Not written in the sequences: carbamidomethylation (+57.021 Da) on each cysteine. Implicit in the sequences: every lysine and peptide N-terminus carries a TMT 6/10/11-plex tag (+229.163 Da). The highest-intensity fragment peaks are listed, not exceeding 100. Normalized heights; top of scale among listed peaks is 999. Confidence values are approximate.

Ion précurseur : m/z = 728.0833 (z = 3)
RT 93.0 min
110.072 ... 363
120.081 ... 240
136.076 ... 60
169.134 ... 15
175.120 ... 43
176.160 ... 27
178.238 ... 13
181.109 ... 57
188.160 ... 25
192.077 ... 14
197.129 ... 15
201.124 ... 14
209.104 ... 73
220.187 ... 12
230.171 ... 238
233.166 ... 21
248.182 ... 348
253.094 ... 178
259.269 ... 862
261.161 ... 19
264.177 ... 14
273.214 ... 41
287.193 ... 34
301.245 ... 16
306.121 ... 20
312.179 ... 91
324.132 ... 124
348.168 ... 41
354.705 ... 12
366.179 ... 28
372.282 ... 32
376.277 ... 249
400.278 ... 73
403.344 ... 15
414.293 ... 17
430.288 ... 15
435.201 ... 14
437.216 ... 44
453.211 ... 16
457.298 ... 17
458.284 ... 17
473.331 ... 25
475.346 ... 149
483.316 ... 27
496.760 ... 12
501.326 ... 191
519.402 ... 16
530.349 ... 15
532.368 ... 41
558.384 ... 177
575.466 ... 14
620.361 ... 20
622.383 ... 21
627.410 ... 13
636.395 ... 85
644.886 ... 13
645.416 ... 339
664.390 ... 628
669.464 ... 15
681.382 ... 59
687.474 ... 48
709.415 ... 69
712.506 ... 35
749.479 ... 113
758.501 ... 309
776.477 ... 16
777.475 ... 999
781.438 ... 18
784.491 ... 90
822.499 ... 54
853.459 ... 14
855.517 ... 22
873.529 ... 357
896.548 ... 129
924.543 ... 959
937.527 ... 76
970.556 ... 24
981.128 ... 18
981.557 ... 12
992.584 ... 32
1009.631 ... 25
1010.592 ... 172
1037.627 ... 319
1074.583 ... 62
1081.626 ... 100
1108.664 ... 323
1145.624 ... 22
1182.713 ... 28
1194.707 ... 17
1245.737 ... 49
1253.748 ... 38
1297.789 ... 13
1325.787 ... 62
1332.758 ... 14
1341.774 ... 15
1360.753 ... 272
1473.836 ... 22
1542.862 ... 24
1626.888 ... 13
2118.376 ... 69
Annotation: y_1 +K 376.277, y_2 +V 475.346, y_3 +M(+15.99) 622.383, y_4 +S 709.415, y_5 +L 822.499, y_6 +D 937.527, y_7 +H 1074.583, y_8 +A 1145.624, b_1 +G 287.193, b_2 +L 400.278, b_3 +T 501.326, b_4 +Y 664.390, b_5 +L 777.475, b_6 +F 924.543, b_7 +I 1037.627, b_8 +A 1108.664, b_10 +HD 1360.753, b_11 +L 1473.836, y_3-CH4SO 558.384, y_4-CH4SO 645.416, y_5-CH4SO 758.501, y_6-CH4SO 873.529, y_7-CH4SO 1010.592, y_8-CH4SO 1081.626, y_9-CH4SO 1194.707, y_10-CH4SO 1341.774, b_3-H2O 483.316, b_12-H2O 1542.862, a_2 372.282, a_3 473.331, a_4 636.395, a_5 749.479, a_6 896.548, a_7 1009.631, a_10 1332.758, AH-CO internal 181.109, LS internal 201.124, AH internal 209.104, LF-CO internal 233.166, HD internal 253.094, LF internal 261.161, AHD internal 324.132, HDL internal 366.179, IAHD internal 437.216, HDLS internal 453.211, imm(H) 110.072, imm(F) 120.081, imm(Y) 136.076, tag ion 230.171
Proposed peptides:
1) GLTYLFIAHDLSM(+15.99)VK (confidence 99%)
Molecular formula: C96[13C]8H166N20[15N]2O26S
Calculated mass: 2181.2273 Da
Precursor error: +0.3 ppm
Explained intensity: 76%
Cleavages seen: 14 of 14
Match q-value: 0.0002
Protein match: Oligopeptide transport ATP-binding protein OppF (oppF, P24137)
Observed mass: 2181.228 Da
Order not shown by the fragments: none

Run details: Source species: Bacillus subtilis PY79. Conditions of this sample: strain: PY79; material: mature spores; extract: high pH reversed-phase peptide fraction; fraction: 8. The digest was prepared with trypsin. MS used: Orbitrap Fusion.